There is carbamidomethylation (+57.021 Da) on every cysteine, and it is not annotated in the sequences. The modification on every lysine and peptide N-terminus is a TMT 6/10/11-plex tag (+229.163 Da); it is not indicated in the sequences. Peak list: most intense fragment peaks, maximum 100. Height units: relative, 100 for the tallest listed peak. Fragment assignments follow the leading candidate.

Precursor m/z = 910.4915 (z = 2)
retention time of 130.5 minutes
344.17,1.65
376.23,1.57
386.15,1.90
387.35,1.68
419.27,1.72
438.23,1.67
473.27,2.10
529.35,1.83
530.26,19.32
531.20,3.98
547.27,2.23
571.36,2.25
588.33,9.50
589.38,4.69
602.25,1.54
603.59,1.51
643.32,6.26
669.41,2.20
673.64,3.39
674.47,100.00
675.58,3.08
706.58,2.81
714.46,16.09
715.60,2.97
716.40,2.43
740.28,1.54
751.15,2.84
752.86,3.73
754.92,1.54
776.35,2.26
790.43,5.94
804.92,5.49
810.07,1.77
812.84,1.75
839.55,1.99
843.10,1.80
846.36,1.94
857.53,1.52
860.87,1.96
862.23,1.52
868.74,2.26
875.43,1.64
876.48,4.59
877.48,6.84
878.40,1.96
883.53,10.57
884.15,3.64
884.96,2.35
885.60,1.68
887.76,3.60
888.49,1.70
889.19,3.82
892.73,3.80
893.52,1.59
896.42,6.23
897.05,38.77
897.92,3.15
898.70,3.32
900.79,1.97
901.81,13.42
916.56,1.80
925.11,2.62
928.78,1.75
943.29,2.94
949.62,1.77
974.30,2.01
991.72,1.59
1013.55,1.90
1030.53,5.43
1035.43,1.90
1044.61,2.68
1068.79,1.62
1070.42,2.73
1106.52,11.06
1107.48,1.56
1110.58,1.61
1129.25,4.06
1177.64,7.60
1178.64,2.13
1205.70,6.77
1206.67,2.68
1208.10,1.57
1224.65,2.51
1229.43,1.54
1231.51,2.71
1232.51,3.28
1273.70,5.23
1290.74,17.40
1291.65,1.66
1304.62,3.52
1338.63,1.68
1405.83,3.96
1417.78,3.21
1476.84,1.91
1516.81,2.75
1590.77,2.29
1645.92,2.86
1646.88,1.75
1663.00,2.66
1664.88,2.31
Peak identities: 530.26 b3, 1290.74 y11, 714.46 y6, 901.81 precursor-H2O²⁺, 1106.52 b8, 1205.70 b9, 643.32 b4, 790.43 b5, 1030.53 y9, 1273.70 y11-NH3, 876.48 a6, 531.20 b3 iso1, 1405.83 y12, 1304.62 b10, 1417.78 b11, 715.60 y6 iso1, 1645.92 b13, 1516.81 b12, 1206.67 b9 iso1, 1646.88 b13 iso1, 1291.65 y11 iso1, 1107.48 b8 iso1
Candidates, best first:
  NADIFNSDVVIVER - 99%
Mods: only the fixed ones
Theoretical neutral mass: 1818.9679 Da
Matched intensity: 29%
Cleavages seen: 10 of 13
From protein: Chromatin assembly factor 1 subunit A (CHAF1A, Q13111)
Position in protein: 529-542
Stretches of unproven order: N1-A2, N6-D8

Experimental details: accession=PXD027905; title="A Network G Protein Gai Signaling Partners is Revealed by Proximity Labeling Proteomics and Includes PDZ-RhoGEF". The sample derives from Homo sapiens. The proteins were cleaved with trypsin. Run on Orbitrap Fusion, fragmented with CID. Fragment masses are of low resolution, good to about 0.5 m/z.